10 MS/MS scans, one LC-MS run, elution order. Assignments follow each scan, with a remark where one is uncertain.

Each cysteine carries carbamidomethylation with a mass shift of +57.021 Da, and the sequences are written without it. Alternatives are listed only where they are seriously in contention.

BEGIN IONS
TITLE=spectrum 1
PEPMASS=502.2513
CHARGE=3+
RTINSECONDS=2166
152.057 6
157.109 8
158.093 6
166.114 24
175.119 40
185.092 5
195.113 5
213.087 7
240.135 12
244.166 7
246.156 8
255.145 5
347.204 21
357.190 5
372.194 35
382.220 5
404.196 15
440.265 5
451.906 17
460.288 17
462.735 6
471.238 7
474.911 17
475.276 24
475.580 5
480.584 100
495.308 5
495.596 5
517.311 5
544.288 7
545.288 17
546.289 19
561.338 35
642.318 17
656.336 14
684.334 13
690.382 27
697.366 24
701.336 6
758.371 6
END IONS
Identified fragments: 175.119 = y1 +R, 166.114 = y2++ +R, 404.196 = y6++, 382.220 = b4, 495.308 = b5 +I, 697.366 = b7 +SD, 157.109 = y1-H2O, 158.093 = y1-NH3, 372.194 = y6-CH4SO++, 480.584 = precursor-CH4SO+++
Candidate peptides:
- RPAGISDAEM[Oxidation]ERR with an M+1 precursor, probability 0.70
Measured neutral mass: 1503.732 Da (M+1 peak)

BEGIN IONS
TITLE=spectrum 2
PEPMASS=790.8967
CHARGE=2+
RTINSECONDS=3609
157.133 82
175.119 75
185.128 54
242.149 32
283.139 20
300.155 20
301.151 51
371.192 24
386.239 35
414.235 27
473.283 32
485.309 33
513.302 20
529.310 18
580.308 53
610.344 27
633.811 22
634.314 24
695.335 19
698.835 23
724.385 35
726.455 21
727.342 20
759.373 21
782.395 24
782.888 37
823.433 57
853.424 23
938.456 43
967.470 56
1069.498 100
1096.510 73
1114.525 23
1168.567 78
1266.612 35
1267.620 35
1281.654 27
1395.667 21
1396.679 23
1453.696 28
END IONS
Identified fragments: 175.119 = y1 +R, 473.283 = y4 +NAL, 610.344 = y5 +H, 724.385 = y6 +N, 853.424 = y7 +E, 967.470 = y8 +N, 1096.510 = y9 +E, 1266.612 = y11 +GL, 633.811 = y11++, 1395.667 = y12 +E, 185.128 = b2 +AL, 371.192 = b4 +EG, 157.133 = a2, 300.155 = internal-LEG, 634.314 = y11++ isotope, 1267.620 = y11 isotope, 1396.679 = y12 isotope
Candidate peptides:
- ALEGLENENHNALR with an M+1 precursor, probability 0.99
Mods: none
Molecular formula: C65H106N22O24
Bond coverage: 10 of 13
Source protein: site-specific DNA-methyltransferase (adenine-specific) (hsdM, Q5LPW6)
Measured neutral mass: 1579.779 Da (M+1 peak)
Order taken from the database: A1-L2, N11-L13

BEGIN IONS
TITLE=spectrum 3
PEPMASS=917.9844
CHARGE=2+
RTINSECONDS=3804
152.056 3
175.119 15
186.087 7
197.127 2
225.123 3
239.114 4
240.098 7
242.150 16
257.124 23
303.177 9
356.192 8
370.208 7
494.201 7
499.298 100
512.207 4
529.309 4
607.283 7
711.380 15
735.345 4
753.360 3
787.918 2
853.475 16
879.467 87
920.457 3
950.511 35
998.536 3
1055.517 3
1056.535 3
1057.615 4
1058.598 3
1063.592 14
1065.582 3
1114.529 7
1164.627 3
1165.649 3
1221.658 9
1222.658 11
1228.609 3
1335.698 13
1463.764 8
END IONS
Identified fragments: 175.119 = y1 +R, 303.177 = y3 +GA, 499.298 = y5 +PV, 711.380 = y7 +PD, 879.467 = y9 +PA, 950.511 = y10 +A, 1063.592 = y11 +L, 1164.627 = y12 +T, 1221.658 = y13 +G, 1335.698 = y14 +N, 1463.764 = y15 +Q, 242.150 = b2 +LQ, 370.208 = b3 +Q, 225.123 = b2-NH3, 753.360 = b7-NH3, 197.127 = internal-PV, 257.124 = internal-QQ, 1222.658 = y13 isotope
Candidate peptides:
- LQQQNGTLAPAPDPVGAR with an M+2 precursor, probability 0.99
Mods: none
Molecular formula: C78H129N25O26
Bond coverage: 12 of 17
Source protein: Uncharacterized protein (SPO1532, Q5LT82)
Measured neutral mass: 1833.954 Da (M+2 peak)
Order taken from the database: L1-Q2, P10-A11, P12-D13, P14-V15, G16-A17

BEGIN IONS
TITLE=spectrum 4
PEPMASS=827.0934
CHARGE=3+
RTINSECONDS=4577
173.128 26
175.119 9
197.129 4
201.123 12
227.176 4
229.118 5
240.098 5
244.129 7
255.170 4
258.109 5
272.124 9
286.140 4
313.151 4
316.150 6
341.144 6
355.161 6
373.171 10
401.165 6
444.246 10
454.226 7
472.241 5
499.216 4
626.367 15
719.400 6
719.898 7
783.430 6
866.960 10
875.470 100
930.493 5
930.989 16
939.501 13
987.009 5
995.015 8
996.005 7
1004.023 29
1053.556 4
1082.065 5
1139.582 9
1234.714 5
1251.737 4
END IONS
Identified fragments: 175.119 = y1 +R, 1251.737 = y11, 626.367 = y11++, 719.400 = y13++ +GE, 783.430 = y15++ +GA, 875.470 = y17++ +PS, 939.501 = y18++ +Q, 1004.023 = y19++ +E, 1053.556 = y20++ +V, 1082.065 = y21++ +G, 1139.582 = y22++ +D, 201.123 = b2 +SI, 316.150 = b3 +D, 373.171 = b4 +G, 472.241 = b5 +V, 866.960 = y17-NH3++, 930.493 = y18-H2O++, 930.989 = y18-NH3++, 995.015 = y19-H2O++, 355.161 = b4-H2O, 454.226 = b5-H2O, 173.128 = a2, 444.246 = a5, 229.118 = internal-ID, 240.098 = internal-EQ-H2O, 258.109 = internal-EQ, 272.124 = internal-DGV, 286.140 = internal-IDG, 313.151 = internal-QPS, 401.165 = internal-DGVE, 499.216 = internal-PSGAGE, 719.898 = y13++ isotope
Candidate peptides:
- SIDGVEQPSGAGEPLAVNQANLRR with an M+1 precursor, probability 0.90
Mods: none
Molecular formula: C103H172N34O37
Bond coverage: 10 of 23
Source protein: Penicillin-binding protein 2 (pbpA, Q5LWC5)
Measured neutral mass: 2478.258 Da (M+1 peak)
Order taken from the database: S1-I2, P8-S9, G10-A11, G12-E13, P14-R23

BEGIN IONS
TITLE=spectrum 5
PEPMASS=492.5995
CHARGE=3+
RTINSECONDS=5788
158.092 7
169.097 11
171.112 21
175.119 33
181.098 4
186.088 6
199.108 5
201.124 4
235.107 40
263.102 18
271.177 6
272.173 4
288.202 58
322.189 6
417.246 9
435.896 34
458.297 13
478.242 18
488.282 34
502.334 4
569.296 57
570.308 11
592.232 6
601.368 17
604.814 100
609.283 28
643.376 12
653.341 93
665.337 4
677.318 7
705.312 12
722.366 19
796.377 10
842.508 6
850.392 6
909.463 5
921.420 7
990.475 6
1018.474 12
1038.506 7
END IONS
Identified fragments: 175.119 = y1 +R, 288.202 = y2 +L, 417.246 = y3 +E, 488.282 = y4 +A, 601.368 = y5 +I, 842.508 = y8 +GAL, 569.296 = y11++ +GSE[Cation:Na], 604.814 = y12++ +A, 653.341 = y13++ +P, 435.896 = y13+++, 171.112 = b2 +AV, 158.092 = y1-NH3, 271.177 = y2-NH3, 169.097 = internal-PA
Candidate peptides:
- AVPAGSEGALIAELR and a sodium ion in place of a proton (+21.982 Da), position not fixed by the fragments, probability 0.90
Source protein: Glycine betaine/proline ABC transporter, periplasmic substrate-binding protein (SPO1131, Q5LUC3)
Measured neutral mass: 1474.777 Da

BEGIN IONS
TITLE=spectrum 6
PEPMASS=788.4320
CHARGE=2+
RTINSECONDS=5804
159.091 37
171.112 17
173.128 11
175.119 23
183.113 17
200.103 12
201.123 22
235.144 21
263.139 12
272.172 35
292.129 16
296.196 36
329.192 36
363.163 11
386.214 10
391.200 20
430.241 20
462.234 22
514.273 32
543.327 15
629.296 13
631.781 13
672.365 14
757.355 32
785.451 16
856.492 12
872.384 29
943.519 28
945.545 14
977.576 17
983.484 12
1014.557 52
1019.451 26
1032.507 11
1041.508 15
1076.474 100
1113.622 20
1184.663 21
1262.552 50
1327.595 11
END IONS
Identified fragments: 175.119 = y1 +R, 329.192 = y3 +PG, 430.241 = y4 +T, 543.327 = y5 +L, 672.365 = y6 +E, 785.451 = y7 +L, 856.492 = y8 +A, 943.519 = y9 +S, 1014.557 = y10 +A, 1113.622 = y11 +V, 1184.663 = y12 +A, 263.139 = b2 +VY, 391.200 = b3 +Q, 462.234 = b4 +A, 235.144 = a2
Candidate peptides:
- VYQAVASALELTPGR with an M+1 precursor, probability 0.99
Mods: none
Molecular formula: C70H115N19O22
Bond coverage: 12 of 14
Source protein: Kynureninase (kynU, Q5LPM4)
Measured neutral mass: 1574.849 Da (M+1 peak)
Order taken from the database: V1-Y2, P13-G14

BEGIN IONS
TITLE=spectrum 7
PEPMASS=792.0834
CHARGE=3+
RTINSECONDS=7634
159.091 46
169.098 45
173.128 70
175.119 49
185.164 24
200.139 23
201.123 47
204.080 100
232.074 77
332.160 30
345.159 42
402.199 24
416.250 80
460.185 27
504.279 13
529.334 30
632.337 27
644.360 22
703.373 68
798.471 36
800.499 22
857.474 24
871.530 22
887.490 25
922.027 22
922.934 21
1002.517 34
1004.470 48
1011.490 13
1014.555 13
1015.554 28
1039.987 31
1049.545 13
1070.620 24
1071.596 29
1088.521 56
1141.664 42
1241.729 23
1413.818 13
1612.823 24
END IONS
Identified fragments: 416.250 = y4, 529.334 = y5 +L, 644.360 = y6 +D, 857.474 = y8 +NV, 1014.555 = y18++, 232.074 = b2 +CA, 345.159 = b3 +L, 460.185 = b4 +D, 200.139 = y2-H2O, 201.123 = y2-NH3, 204.080 = a2, 159.091 = imm W
Candidate peptides:
- CALDLSGRPFLVWNVDLPTAK with an M+2 precursor, probability 0.85
- CALDLSGRPFLVWN[Deamidated]VDLPTAK with an M+1 precursor, probability 0.05
Mods: only the fixed ones
Molecular formula: C108H170N28O30S
Bond coverage: 7 of 20
Source protein: Imidazoleglycerol-phosphate dehydratase (hisB, Q5LU92)
Measured neutral mass: 2373.228 Da (M+2 peak)
Order taken from the database: C1-A2, L5-W13, N14-V15, P18-K21

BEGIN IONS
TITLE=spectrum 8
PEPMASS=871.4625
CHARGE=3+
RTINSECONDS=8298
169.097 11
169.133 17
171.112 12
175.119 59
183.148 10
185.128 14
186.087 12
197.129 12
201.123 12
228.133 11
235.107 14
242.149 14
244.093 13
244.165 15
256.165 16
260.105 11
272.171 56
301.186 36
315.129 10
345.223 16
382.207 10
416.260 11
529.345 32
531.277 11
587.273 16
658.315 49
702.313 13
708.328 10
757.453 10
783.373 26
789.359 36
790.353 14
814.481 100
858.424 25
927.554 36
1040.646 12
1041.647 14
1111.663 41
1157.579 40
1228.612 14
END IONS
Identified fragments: 175.119 = y1 +R, 345.223 = y3 +AV, 416.260 = y4 +A, 529.345 = y5 +L, 757.453 = y7 +LD, 814.481 = y8 +G, 927.554 = y9 +L, 1040.646 = y10 +I, 186.087 = b2 +GQ, 789.359 = b8, 169.133 = internal-VP-CO, 171.112 = internal-AV, 185.128 = internal-AI, 197.129 = internal-VP, 242.149 = internal-AAV, 256.165 = internal-AAI, 260.105 = internal-GAM, 382.207 = internal-PVGQ, 1041.647 = y10 isotope
Candidate peptides:
- GQAM[Oxidation]QSAVPVGQGAMAAILGLDLAAVR with an M+1 precursor, probability 0.85
Mods: oxidation on M4
Molecular formula: C111H191N33O35S2
Bond coverage: 10 of 26
Source protein: Malonyl CoA-acyl carrier protein transacylase (fabD, Q5LR55)
Measured neutral mass: 2611.366 Da (M+1 peak)
Order taken from the database: G1-Q2, A3-V8, P9-A17, L21-D22, A25-V26

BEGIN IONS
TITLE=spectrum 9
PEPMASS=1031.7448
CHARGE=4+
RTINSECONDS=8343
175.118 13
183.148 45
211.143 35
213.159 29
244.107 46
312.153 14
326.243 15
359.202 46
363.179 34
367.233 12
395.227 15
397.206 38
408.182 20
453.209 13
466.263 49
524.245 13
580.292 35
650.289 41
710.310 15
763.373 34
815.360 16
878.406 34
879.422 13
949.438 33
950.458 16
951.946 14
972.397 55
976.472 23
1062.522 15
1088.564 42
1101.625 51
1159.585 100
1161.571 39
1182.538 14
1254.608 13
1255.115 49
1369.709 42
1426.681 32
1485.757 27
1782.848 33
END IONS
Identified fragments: 175.118 = y1 +R, 363.179 = y3 +MG, 650.289 = y6 +TAD, 763.373 = y7 +I, 878.406 = y8 +D, 949.438 = y9 +A, 1062.522 = y10 +L, 1159.585 = y11 +P, 580.292 = y11++, 1369.709 = y13 +PL, 244.107 = b2 +WG, 1782.848 = b16, 312.153 = internal-PVD, 367.233 = internal-GIPV, 397.206 = internal-PLAD, 453.209 = internal-PSGPN, 524.245 = internal-PSGPNA
Candidate peptides:
- WGIPVDAVKWENGCAVPSGPNAGEFDPLPLADITADMGR with an M+1 precursor, probability 0.35
- WGIPVDAVKWEN[Deamidated]GCAVPSGPNAGEFDPLPLADITADMGR, probability 0.30
- WGIPVDAVKWENGCAVPSGPN[Deamidated]AGEFDPLPLADITADMGR, probability 0.25
Source protein: Xanthine dehydrogenase family protein, large subunit (SPOA0414, Q5LKG7)
Measured neutral mass: 4122.950 Da (M+1 peak)

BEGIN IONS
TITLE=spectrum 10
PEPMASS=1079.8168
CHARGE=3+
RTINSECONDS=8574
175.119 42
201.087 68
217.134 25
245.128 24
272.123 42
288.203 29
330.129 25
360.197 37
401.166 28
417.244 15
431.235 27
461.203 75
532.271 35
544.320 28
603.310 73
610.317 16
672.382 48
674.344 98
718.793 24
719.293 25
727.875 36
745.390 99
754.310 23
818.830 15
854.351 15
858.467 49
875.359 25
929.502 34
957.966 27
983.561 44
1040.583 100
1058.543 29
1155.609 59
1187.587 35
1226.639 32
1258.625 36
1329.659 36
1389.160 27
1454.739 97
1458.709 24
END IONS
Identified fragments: 175.119 = y1 +R, 288.203 = y2 +L, 417.244 = y3 +E, 532.271 = y4 +D, 603.310 = y5 +A, 674.344 = y6 +A, 745.390 = y7 +A, 858.467 = y8 +L, 929.502 = y9 +A, 1058.543 = y10 +E, 1187.587 = y11 +E, 1258.625 = y12 +A, 1329.659 = y13 +A, 1458.709 = y14 +E, 272.123 = internal-AAE, 330.129 = internal-AEE, 401.166 = internal-AAEE
Candidate peptides:
- AGEAYEGAESAAEEAAEAAEAAEEALAAADELR with an M+1 precursor, probability 0.90
Mods: none
Molecular formula: C133H206N36O58
Bond coverage: 14 of 32
Source protein: Chromosome partition protein Smc (smc, Q5LNH7)
Measured neutral mass: 3236.429 Da (M+1 peak)
Order taken from the database: A1-A19

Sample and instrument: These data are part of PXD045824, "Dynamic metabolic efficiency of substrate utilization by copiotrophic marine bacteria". The study covers Alteromonas macleodii and Ruegeria pomeroyi DSS-3. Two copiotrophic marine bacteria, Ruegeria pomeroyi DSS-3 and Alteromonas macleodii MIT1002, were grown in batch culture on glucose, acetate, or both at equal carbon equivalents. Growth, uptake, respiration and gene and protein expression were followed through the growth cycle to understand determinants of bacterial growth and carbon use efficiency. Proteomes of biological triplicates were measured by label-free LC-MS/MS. Recorded for this sample: strain: DSS-3; material: cells; medium: acetate. Enzyme used for proteolysis: trypsin. MS instrument: Orbitrap Fusion.